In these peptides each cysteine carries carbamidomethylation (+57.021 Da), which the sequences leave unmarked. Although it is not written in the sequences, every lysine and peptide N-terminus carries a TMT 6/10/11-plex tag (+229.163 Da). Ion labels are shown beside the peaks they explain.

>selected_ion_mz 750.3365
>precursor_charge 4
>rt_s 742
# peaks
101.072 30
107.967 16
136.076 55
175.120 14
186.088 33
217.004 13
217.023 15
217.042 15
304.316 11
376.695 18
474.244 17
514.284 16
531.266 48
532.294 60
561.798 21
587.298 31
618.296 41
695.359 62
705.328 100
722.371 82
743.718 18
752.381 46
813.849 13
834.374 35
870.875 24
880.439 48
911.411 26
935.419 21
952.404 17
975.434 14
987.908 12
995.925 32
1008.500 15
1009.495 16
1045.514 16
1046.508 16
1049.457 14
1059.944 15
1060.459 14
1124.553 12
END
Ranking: no confident match
Precursor neutral mass: 2997.317 Da

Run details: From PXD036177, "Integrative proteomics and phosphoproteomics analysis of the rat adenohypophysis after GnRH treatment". Sample species: Rattus norvegicus. Protease used: trypsin. Instrument and fragmentation method: Q Exactive HF, HCD.